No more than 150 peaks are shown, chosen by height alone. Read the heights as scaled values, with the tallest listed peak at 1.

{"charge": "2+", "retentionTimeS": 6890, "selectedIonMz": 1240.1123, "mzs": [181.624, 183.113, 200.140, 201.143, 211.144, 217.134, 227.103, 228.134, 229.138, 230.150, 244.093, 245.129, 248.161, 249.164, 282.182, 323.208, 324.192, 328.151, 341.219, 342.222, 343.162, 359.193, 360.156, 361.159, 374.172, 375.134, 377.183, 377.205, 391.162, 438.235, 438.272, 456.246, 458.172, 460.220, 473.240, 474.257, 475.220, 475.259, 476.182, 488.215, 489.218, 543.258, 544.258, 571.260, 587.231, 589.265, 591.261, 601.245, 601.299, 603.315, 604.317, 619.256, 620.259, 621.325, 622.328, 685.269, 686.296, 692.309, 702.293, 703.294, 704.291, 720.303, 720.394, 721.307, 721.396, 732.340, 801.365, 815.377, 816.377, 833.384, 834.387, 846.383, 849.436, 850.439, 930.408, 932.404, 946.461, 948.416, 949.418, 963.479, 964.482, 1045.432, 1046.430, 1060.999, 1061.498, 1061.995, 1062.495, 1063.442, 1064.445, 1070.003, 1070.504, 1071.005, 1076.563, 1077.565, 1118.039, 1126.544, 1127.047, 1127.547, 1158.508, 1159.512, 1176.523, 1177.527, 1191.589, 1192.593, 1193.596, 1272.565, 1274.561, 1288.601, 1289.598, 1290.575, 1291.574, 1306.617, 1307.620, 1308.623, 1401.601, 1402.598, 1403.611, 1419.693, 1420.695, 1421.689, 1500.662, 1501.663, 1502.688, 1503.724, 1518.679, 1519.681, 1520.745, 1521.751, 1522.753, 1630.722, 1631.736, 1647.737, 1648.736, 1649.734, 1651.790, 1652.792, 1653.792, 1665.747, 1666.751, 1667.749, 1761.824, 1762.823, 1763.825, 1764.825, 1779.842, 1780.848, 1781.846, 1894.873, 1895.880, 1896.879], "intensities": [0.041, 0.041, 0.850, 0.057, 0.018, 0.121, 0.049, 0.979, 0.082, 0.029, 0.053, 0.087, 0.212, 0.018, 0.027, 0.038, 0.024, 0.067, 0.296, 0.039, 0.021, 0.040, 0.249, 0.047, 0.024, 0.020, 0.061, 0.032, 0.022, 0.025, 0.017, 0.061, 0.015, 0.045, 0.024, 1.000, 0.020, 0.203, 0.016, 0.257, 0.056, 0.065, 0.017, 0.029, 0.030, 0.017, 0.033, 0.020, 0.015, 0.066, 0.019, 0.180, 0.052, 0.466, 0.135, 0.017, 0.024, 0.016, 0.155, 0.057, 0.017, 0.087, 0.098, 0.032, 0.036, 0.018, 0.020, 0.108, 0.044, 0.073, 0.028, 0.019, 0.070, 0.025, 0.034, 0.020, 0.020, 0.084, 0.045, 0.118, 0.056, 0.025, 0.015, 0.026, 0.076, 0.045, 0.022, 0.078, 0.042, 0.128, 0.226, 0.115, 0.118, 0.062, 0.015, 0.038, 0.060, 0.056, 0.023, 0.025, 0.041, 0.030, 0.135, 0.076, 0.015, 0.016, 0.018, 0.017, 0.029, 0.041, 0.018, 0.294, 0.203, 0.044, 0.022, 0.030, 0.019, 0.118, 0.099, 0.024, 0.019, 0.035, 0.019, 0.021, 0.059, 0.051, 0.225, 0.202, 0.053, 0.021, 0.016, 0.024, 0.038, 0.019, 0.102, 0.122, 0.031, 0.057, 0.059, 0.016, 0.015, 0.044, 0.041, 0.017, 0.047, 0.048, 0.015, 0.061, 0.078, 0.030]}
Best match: NIIPFDQMTIDDLNEVFPETK
Probability correct: 0.99
Formula: C111H171N25O37S; Monoisotopic mass: 2478.1988 Da; Precursor mass error: +4.5 ppm; Intensity explained: 82%; Bonds covered: 18 of 20; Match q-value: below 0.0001; From protein: ATP synthase peripheral stalk subunit d, mitochondrial (Atp5pd, G3GTF9); Position in protein: 124-144; Organism: Cricetulus griseus; Measured neutral mass: 2478.210 Da; Residues whose order the peaks leave open: N1-I2, T20-K21
Interpreted peaks:
474.257: y4
228.134: b2
200.140: a2
621.325: y5
341.219: b3
1306.617: y11
488.215: PFDQ internal
360.156: PFD internal
1070.504: y18++ isotope
1520.745: y13
248.161: y2
475.259: y4 isotope
1307.620: y11 isotope
1521.751: y13 isotope
619.256: PFDQM internal
622.328: y5 isotope
1191.589: y10
1070.003: y18++
1652.792: y14 isotope
217.134: PF-CO internal
1076.563: y9
1419.693: y12
963.479: y8
1071.005: y18++ 2nd isotope
1651.790: y14
1420.695: y12 isotope
720.394: y6
720.303: PFDQMT internal
245.129: PF internal
229.138: b2 isotope
1895.880: y16 isotope
1061.498: y18-NH3++
1192.593: y10 isotope
849.436: y7
328.151: PET internal
603.315: y5-H2O
1077.565: y9 isotope
1894.873: y16
456.246: y4-H2O
1127.047: y19++ isotope
201.143: a2 isotope
489.218: PFDQ internal isotope
1127.547: y19++ 2nd isotope
964.482: y8 isotope
244.093: DQ internal
1522.753: y13 2nd isotope
620.259: PFDQM internal isotope
227.103: PE internal
1780.848: y15 isotope
1779.842: y15
361.159: PFD internal isotope
1061.995: y18-NH3++ isotope
1308.623: y11 2nd isotope
1762.823: y15-NH3
1763.825: y15-NH3 isotope
359.193: y3-H2O
342.222: b3 isotope
1126.544: y19++
323.208: b3-H2O
721.396: y6 isotope
377.205: y3
721.307: PFDQMT internal isotope
1653.792: y14 2nd isotope
1896.879: y16 2nd isotope
230.150: y2-H2O
1289.598: y11-NH3
1060.999: y18-H2O++
850.439: y7 isotope
374.172: FPE internal
473.240: IPFD internal
1421.689: y12 2nd isotope
324.192: b3-NH3
1062.495: y18-NH3++ 2nd isotope
391.162: FDQ internal
343.162: DLN internal
1503.724: y13-NH3
475.220: FPET internal
375.134: DQM internal
946.461: y8-NH3
604.317: y5-H2O isotope
211.144: IP internal
249.164: y2 isotope
438.272: b4
1764.825: y15-NH3 2nd isotope
476.182: DQMT internal
1118.039: y19-NH3++
1781.846: y15 2nd isotope
1193.596: y10 2nd isotope
1761.824: y15-H2O

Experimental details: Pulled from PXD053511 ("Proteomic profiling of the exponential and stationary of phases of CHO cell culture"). Taxon: Cricetulus griseus. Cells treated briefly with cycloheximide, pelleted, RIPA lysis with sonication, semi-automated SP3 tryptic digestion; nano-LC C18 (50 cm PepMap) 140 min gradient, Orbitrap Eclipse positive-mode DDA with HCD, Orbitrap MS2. Experimental condition: strain: CHO-K1GS (non-antibody producing); material: cell pellet; medium: CD FortiCHO with 4 mM L-glutamine; treatment: cycloheximide before harvest; dose: 100 µg/ml for 5 min; time: 96 h (exponential phase). The digest was prepared with trypsin. Fragment spectra were generated by HCD and measured on Orbitrap Eclipse.